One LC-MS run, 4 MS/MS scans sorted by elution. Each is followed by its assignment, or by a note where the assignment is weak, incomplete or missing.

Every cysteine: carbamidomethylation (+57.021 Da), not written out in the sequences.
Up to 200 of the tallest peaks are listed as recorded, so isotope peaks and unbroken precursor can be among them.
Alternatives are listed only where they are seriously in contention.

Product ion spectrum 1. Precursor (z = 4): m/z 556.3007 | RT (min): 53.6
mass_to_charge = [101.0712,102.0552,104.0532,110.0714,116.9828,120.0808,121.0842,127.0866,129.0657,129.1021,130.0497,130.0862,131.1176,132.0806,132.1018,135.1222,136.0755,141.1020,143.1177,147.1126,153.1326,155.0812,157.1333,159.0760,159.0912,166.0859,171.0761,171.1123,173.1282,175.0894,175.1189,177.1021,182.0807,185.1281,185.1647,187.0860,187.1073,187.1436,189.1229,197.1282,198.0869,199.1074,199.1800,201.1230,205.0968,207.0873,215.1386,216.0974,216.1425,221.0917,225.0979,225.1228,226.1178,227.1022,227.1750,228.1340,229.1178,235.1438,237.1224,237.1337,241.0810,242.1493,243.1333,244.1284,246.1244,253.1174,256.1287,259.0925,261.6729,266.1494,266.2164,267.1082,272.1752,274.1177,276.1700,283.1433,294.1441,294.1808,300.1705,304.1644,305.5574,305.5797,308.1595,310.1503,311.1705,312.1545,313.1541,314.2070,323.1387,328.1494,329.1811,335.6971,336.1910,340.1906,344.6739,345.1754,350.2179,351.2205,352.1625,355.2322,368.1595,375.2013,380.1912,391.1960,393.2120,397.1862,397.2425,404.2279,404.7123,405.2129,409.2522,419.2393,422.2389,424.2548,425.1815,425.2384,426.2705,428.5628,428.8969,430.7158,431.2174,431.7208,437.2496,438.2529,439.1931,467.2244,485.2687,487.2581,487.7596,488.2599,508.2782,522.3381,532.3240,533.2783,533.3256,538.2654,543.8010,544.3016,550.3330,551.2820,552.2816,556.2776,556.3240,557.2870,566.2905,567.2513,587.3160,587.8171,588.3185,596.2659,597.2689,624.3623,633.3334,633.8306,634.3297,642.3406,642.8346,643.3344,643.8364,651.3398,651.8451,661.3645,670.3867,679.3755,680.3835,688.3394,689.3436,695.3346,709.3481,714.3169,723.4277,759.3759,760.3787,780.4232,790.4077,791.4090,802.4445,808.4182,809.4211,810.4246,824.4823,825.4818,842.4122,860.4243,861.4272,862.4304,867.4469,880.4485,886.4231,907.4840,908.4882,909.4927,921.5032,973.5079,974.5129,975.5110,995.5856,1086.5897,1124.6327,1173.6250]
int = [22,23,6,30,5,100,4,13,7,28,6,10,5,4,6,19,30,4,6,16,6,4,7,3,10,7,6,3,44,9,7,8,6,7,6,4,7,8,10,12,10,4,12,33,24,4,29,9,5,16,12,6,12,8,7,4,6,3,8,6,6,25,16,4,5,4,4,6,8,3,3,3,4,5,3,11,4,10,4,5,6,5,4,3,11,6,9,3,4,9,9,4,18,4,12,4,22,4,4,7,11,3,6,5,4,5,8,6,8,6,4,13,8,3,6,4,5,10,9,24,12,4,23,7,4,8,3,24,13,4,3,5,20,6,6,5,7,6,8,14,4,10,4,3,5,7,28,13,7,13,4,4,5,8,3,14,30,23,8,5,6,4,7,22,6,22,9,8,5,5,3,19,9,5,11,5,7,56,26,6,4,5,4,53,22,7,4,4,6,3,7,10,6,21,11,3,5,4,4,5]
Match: IVHSIEEIQSLITAHEQFK
Estimated probability: 99%
PTMs: none
Bonds covered: 16 of 18
Precursor neutral mass: 2221.174 Da
Identified fragments: 147.1126 y1, 294.1808 y2, 422.2389 y3, 551.2820 y4, 688.3394 y5, 344.6739 y5^2+, 759.3759 y6, 380.1912 y6^2+, 860.4243 y7, 430.7158 y7^2+, 973.5079 y8, 487.2581 y8^2+, 1086.5897 y9, 543.8010 y9^2+, 1173.6250 y10, 587.3160 y10^2+, 651.3398 y11^2+, 350.2179 b3, 437.2496 b4, 550.3330 b5, 679.3755 b6, 340.1906 b6^2+, 808.4182 b7, 404.7123 b7^2+, 921.5032 b8, 129.1021 y1-H2O, 130.0862 y1-NH3, 276.1700 y2-H2O, 404.2279 y3-H2O, 842.4122 y7-H2O, 642.3406 y11-H2O^2+, 642.8346 y11-NH3^2+, 419.2393 b4-H2O, 532.3240 b5-H2O, 661.3645 b6-H2O, 790.4077 b7-H2O, 185.1647 a2, 409.2522 a4, 522.3381 a5, 780.4232 a7, 173.1282 int. SI-CO, 187.1436 int. IT-CO, 197.1282 int. IT-H2O, 198.0869 int. QS-H2O, 199.1800 int. LI-CO, 201.1230 int. SI, 207.0873 int. HS-H2O, 215.1386 int. IT, 216.0974 int. QS, 225.0979 int. HS, 225.1228 int. IE-H2O, 227.1750 int. LI, 237.1337 int. VH, 241.0810 int. EE-H2O, 242.1493 int. IQ, 243.1333 int. IE, 259.0925 int. EE, 267.1082 int. HE, 310.1503 int. TAH, 311.1705 int. IQS-H2O, 314.2070 int. SLI, 329.1811 int. IQS, 439.1931 int. TAHE, 467.2244 int. HSIE, 101.0712 Imm-Q, 102.0552 Imm-E, 110.0714 Imm-H, 120.0808 Imm-F, 121.0842 Imm-F 13C, 216.1425 int. IT 13C, 345.1754 y5^2+ 13C, 351.2205 b3 13C, 405.2129 b7^2+ 13C, 431.2174 y7^2+ 13C, 431.7208 y7^2+ 13C2, 438.2529 b4 13C, 487.7596 y8^2+ 13C, 488.2599 y8^2+ 13C2, 533.3256 b5-H2O 13C, 544.3016 y9^2+ 13C, 552.2816 y4 13C, 587.8171 y10^2+ 13C, 588.3185 y10^2+ 13C2, 643.3344 y11-NH3^2+ 13C, 643.8364 y11-NH3^2+ 13C2, 651.8451 y11^2+ 13C, 680.3835 b6 13C, 689.3436 y5 13C, 760.3787 y6 13C, 791.4090 b7-H2O 13C, 809.4211 b7 13C, 810.4246 b7 13C2, 861.4272 y7 13C, 862.4304 y7 13C2, 974.5129 y8 13C, 975.5110 y8 13C2

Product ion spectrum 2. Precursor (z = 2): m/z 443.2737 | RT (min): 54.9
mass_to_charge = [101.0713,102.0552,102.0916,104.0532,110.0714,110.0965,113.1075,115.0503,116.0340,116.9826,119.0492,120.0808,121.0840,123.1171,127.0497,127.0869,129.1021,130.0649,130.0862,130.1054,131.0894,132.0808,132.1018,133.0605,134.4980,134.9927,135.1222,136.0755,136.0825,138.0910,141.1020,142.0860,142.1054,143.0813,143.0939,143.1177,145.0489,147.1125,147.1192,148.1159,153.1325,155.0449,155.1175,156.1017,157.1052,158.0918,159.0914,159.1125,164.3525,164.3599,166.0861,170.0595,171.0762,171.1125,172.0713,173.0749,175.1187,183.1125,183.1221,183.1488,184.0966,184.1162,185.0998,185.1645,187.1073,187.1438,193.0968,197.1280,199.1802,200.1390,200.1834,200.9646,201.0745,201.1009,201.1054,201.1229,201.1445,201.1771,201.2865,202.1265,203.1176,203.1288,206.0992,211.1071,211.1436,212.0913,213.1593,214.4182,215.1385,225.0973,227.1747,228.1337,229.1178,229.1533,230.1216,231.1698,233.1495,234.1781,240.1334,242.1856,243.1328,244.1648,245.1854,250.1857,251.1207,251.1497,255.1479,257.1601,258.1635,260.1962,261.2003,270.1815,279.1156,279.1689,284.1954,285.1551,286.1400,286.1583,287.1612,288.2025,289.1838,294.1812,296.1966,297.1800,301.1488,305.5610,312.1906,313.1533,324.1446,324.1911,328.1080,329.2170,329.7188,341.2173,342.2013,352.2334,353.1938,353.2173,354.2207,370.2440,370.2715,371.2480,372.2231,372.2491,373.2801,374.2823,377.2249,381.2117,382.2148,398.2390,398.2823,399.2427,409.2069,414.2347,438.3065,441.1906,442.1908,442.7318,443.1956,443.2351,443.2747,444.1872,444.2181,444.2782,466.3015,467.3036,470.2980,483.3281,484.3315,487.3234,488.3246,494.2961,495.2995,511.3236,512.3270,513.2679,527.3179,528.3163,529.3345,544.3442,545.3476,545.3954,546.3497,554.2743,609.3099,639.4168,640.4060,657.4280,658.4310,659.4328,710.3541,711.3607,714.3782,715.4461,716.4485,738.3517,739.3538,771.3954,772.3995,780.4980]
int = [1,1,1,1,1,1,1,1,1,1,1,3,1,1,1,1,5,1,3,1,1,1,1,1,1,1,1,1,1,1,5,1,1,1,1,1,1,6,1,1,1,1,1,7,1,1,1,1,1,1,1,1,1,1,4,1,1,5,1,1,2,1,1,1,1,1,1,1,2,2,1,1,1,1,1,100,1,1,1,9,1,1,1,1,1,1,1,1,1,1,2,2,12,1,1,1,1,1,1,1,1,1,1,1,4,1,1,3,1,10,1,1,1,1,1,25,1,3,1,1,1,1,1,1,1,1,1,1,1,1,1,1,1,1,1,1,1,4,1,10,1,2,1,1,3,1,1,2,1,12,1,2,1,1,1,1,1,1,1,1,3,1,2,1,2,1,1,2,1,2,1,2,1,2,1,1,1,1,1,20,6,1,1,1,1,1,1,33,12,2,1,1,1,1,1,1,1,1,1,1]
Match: DIIGNILK
Estimated probability: 99%
PTMs: none
Bonds covered: 6 of 7
Precursor neutral mass: 884.533 Da
Identified fragments: 147.1125 y1, 260.1962 y2, 373.2801 y3, 487.3234 y4, 244.1648 y4^2+, 544.3442 y5, 657.4280 y6, 329.2170 y6^2+, 229.1178 b2, 342.2013 b3, 513.2679 b5, 129.1021 y1-H2O, 130.0862 y1-NH3, 242.1856 y2-H2O, 470.2980 y4-NH3, 527.3179 y5-NH3, 640.4060 y6-NH3, 211.1071 b2-H2O, 324.1911 b3-H2O, 381.2117 b4-H2O, 201.1229 a2, 443.2747 p^2+, 143.1177 int. IG-CO, 171.1125 int. IG, 172.0713 int. GN, 199.1802 int. II-CO, 200.1390 int. NI-CO, 227.1747 int. II, 228.1337 int. NI, 284.1954 int. IIG, 285.1551 int. IGN, 341.2173 int. NIL, 398.2390 int. IIGN, 130.1054 y1-H2O 13C, 131.0894 y1-NH3 13C, 148.1159 y1 13C, 173.0749 int. GN 13C, 200.1834 int. II-CO 13C, 230.1216 b2 13C, 261.2003 y2 13C, 286.1583 int. IGN 13C, 287.1612 int. IGN 13C2, 329.7188 y6^2+ 13C, 374.2823 y3 13C, 382.2148 b4-H2O 13C, 399.2427 int. IIGN 13C, 488.3246 y4 13C, 528.3163 y5-NH3 13C, 545.3476 y5 13C, 546.3497 y5 13C2, 658.4310 y6 13C, 659.4328 y6 13C2

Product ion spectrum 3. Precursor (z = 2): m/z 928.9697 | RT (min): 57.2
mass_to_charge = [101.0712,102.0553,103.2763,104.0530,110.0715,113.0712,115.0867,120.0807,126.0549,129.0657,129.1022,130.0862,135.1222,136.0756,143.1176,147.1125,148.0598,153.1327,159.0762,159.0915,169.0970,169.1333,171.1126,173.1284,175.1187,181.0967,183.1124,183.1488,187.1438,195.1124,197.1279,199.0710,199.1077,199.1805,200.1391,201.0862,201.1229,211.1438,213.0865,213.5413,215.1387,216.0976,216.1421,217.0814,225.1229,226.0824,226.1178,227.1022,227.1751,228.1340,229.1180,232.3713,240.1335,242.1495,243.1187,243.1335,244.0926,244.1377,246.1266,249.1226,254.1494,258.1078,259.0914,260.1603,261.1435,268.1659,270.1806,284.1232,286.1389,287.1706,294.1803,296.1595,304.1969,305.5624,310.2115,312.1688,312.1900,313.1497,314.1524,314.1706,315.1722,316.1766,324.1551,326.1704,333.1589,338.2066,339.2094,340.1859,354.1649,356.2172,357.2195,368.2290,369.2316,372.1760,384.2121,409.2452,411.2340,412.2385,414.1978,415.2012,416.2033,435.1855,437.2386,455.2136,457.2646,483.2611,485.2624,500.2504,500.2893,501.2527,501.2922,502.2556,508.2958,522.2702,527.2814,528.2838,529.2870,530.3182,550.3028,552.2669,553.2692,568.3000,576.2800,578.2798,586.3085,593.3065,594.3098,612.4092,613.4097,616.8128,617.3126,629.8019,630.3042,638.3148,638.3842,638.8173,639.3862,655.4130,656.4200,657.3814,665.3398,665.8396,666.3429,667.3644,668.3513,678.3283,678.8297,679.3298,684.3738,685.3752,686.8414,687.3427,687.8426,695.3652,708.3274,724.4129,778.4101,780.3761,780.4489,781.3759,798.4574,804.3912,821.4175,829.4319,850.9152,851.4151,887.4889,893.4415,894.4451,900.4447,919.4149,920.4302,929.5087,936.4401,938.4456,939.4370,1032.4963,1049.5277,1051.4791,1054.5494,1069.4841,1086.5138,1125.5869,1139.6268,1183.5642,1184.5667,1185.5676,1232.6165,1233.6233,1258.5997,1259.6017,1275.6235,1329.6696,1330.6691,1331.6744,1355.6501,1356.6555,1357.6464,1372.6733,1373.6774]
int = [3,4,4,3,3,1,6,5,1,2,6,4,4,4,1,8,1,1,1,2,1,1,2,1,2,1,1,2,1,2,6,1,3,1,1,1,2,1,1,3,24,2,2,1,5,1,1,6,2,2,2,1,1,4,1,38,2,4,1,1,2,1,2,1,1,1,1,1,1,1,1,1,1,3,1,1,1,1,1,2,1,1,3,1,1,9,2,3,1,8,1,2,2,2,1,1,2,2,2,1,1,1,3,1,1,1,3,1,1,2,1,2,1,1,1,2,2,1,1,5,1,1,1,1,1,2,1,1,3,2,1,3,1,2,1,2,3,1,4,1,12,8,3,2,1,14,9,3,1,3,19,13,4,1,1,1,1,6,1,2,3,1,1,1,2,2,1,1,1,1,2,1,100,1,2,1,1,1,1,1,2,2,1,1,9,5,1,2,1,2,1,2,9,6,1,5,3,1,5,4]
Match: EILEPPEIDLDASMR[+0.9840]K
Estimated probability: 40%
Precursor neutral mass: 1855.925 Da
Identified fragments: 147.1125 y1, 304.1969 y2, 522.2702 y4, 593.3065 y5, 708.3274 y6, 821.4175 y7, 936.4401 y8, 1049.5277 y9, 1275.6235 y11, 638.3148 y11^2+, 1372.6733 y12, 686.8414 y12^2+, 243.1335 b2, 356.2172 b3, 485.2624 b4, 129.1022 y1-H2O, 130.0862 y1-NH3, 287.1706 y2-NH3, 576.2800 y5-NH3, 804.3912 y7-NH3, 919.4149 y8-NH3, 1032.4963 y9-NH3, 1258.5997 y11-NH3, 629.8019 y11-NH3^2+, 1355.6501 y12-NH3, 678.3283 y12-NH3^2+, 225.1229 b2-H2O, 338.2066 b3-H2O, 102.0553 a1, 215.1387 a2, 457.2646 a4, 159.0762 int. AS, 195.1124 int. PP, 199.1077 int. EP-CO, 199.1805 int. IL-CO, 201.1229 int. ID-CO, 227.1022 int. EP, 227.1751 int. IL, 229.1180 int. ID, 324.1551 int. EPP, 340.1859 int. LEP, 437.2386 int. LEPP, 455.2136 int. PEID, 552.2669 int. PPEID, 568.3000 int. PEIDL, 104.0530 Imm-M, 216.1421 a2 13C, 244.1377 b2 13C, 339.2094 b3-H2O 13C, 357.2195 b3 13C, 553.2692 int. PPEID 13C, 594.3098 y5 13C, 630.3042 y11-NH3^2+ 13C, 638.8173 y11^2+ 13C, 678.8297 y12-NH3^2+ 13C, 679.3298 y12-NH3^2+ 13C2, 687.3427 y12^2+ 13C, 687.8426 y12^2+ 13C2, 1259.6017 y11-NH3 13C, 1356.6555 y12-NH3 13C, 1373.6774 y12 13C

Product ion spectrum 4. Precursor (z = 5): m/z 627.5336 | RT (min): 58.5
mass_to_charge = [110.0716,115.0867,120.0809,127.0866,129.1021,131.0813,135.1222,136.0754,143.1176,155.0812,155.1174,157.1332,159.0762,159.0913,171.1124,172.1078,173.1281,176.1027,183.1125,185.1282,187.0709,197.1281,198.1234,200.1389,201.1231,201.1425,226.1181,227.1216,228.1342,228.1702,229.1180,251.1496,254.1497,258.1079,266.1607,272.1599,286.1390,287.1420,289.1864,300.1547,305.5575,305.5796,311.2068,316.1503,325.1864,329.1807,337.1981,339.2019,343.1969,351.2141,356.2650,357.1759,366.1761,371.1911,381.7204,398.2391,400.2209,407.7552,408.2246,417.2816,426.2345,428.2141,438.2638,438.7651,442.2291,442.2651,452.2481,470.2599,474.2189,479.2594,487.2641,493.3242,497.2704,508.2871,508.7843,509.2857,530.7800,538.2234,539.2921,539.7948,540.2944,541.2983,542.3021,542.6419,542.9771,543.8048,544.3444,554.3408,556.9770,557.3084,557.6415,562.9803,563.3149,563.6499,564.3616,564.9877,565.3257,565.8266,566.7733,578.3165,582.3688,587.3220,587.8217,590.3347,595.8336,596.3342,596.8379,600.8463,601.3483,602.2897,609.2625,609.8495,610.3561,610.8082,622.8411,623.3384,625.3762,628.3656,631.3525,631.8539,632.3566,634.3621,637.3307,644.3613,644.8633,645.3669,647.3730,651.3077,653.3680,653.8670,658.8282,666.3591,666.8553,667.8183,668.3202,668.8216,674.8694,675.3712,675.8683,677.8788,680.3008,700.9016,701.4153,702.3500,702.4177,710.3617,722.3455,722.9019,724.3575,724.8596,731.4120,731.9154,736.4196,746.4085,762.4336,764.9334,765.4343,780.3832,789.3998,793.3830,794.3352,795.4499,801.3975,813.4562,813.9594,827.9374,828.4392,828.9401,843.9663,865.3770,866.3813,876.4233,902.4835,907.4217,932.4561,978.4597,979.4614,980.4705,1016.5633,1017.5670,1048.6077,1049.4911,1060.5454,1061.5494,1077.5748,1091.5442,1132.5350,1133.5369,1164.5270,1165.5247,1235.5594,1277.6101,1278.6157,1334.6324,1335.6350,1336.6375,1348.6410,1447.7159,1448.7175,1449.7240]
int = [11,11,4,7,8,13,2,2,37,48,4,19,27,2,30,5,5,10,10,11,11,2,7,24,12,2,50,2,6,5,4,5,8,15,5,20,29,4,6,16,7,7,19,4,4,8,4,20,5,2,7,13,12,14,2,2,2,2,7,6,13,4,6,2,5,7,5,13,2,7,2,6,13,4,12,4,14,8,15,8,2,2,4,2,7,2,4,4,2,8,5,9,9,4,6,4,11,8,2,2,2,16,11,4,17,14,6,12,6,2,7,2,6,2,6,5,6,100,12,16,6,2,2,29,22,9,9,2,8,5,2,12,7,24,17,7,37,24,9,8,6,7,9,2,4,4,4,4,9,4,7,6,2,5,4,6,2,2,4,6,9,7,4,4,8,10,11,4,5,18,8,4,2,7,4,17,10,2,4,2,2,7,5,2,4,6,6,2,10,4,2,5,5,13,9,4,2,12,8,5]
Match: VADALANAAGHLDDLPGALSALSDLHAHKLR[+0.9840]
Estimated probability: 90%
PTMs: citrullination on R31
Bonds covered: 20 of 30
Precursor neutral mass: 3132.632 Da
Identified fragments: 176.1027 y1, 289.1864 y2, 417.2816 y3, 554.3408 y4, 625.3762 y5, 762.4336 y6, 381.7204 y6^2+, 438.2638 y7^2+, 1077.5748 y9, 539.2921 y9^2+, 595.8336 y10^2+, 631.3525 y11^2+, 674.8694 y12^2+, 731.4120 y13^2+, 843.9663 y16^2+, 562.9803 y16^3+, 171.1124 b2, 286.1390 b3, 357.1759 b4, 470.2599 b5, 541.2983 b6, 1334.6324 b14, 667.8183 b14^2+, 1447.7159 b15, 724.3575 b15^2+, 801.3975 b17^2+, 159.0762 y1-NH3, 272.1599 y2-NH3, 487.2641 y8-NH3^2+, 1060.5454 y9-NH3, 530.7800 y9-NH3^2+, 587.3220 y10-NH3^2+, 622.8411 y11-NH3^2+, 666.3591 y12-NH3^2+, 722.9019 y13-NH3^2+, 452.2481 b5-H2O, 637.3307 b7-H2O, 780.3832 b9-NH3, 143.1176 a2, 329.1807 a4, 442.2651 a5, 226.1181 int. PGA, 258.1079 int. ADA, 300.1547 int. DAL, 316.1503 int. LSD, 337.1981 int. AHK, 339.2019 int. LPGA, 343.1969 int. ALSA, 366.1761 int. HLD, 371.1911 int. ADAL, 426.2345 int. PGALS, 497.2704 int. PGALSA, 110.0716 Imm-H, 227.1216 int. PGA 13C, 287.1420 b3 13C, 438.7651 y7^2+ 13C, 539.7948 y9^2+ 13C, 540.2944 y9^2+ 13C2, 563.3149 y16^3+ 13C, 563.6499 y16^3+ 13C2, 587.8217 y10-NH3^2+ 13C, 596.3342 y10^2+ 13C, 596.8379 y10^2+ 13C2, 623.3384 y11-NH3^2+ 13C, 631.8539 y11^2+ 13C, 632.3566 y11^2+ 13C2, 666.8553 y12-NH3^2+ 13C, 668.3202 b14^2+ 13C, 668.8216 b14^2+ 13C2, 675.3712 y12^2+ 13C, 675.8683 y12^2+ 13C2, 724.8596 b15^2+ 13C, 731.9154 y13^2+ 13C, 1061.5494 y9-NH3 13C, 1335.6350 b14 13C, 1336.6375 b14 13C2, 1448.7175 b15 13C, 1449.7240 b15 13C2

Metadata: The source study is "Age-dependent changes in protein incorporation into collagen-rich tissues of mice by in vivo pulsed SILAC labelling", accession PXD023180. Sample source (organism): Mus musculus. Sample details: treatment: pulsed SILAC heavy lysine diet. Peptides were produced with trypsin as the protease. For these spectra the fragmentation method was HCD.